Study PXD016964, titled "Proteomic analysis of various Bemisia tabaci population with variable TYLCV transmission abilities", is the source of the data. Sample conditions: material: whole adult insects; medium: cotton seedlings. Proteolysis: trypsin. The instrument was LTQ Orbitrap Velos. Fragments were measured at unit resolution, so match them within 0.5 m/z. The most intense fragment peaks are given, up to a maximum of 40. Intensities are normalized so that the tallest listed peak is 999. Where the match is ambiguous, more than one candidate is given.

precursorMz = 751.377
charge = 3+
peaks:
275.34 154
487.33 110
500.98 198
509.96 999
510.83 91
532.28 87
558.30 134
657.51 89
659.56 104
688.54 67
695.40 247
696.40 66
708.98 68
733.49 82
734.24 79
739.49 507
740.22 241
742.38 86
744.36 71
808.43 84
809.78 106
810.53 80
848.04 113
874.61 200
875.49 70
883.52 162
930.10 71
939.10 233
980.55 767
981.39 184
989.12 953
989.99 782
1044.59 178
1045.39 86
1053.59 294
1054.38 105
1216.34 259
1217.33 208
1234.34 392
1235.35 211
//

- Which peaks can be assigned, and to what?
  275.34 is y2, 487.33 is y4, 558.30 is y5, 695.40 is y6, 808.43 is y7, 509.96 is y9^2, 688.54 is y12^2, 809.78 is y14^2, 939.10 is y16^2, 659.56 is y17^3, 1234.34 is b10, 848.04 is b14^2, 883.52 is b15^2, 500.98 is y9-H2O^2, 930.10 is y16-H2O^2, 657.51 is b11-H2O^2, 980.55 is b17-H2O^2, 1044.59 is b18-H2O^2, 874.61 is y15^2 or b15-H2O^2, 696.40 is y6 13C, 1235.35 is b10 13C

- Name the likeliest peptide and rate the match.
  1. EFVEENEKNDPLIHAPDKK 0.99